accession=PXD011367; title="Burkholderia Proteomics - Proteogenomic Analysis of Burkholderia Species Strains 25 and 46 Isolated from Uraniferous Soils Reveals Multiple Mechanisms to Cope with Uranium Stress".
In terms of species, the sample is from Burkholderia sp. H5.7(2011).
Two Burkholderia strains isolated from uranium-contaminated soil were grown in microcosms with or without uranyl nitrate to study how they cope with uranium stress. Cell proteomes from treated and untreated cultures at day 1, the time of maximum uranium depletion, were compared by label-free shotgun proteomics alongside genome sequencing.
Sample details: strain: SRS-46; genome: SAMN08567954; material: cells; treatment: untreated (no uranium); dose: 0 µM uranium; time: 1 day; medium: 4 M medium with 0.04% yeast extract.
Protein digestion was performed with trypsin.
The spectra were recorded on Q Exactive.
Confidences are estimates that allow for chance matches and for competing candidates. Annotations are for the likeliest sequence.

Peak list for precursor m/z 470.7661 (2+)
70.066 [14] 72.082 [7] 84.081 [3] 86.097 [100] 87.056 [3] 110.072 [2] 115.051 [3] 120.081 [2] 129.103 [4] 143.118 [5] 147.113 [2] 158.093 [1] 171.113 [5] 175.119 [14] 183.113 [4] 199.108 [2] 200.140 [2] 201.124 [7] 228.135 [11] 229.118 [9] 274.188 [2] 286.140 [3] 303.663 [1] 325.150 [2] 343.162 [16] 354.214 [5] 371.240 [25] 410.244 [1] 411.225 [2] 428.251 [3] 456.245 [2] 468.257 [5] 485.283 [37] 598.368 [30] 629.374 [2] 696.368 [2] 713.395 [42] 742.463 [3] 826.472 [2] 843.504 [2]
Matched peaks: imm. L/I at 86.10, y6 at 713.40, y4 at 485.28, y5 at 598.37, y3 at 371.24, b4 at 343.16, imm. P at 70.07, y1 at 175.12, b3 at 228.14, internal LD at 229.12, imm. V at 72.08, internal LD-28 at 201.12, y3-17 at 354.21, internal GL-28 at 143.12, y4-17 at 468.26, internal GL at 171.11, internal GLD at 286.14, a2 at 87.06, b2 at 115.05, a5 at 428.25, a3 at 200.14, b4-18 at 325.15, y6-17 at 696.37, y2 at 274.19, b5 at 456.25, y7 at 826.47, y1-17 at 158.09
Call: GGLDINPVR, probability 0.99
Molecular formula: C40H69N13O13 | Monoisotopic mass: 939.5138 Da | Intensity explained: 92% | Bond coverage: 7 of 8 | Observed mass: 939.518 Da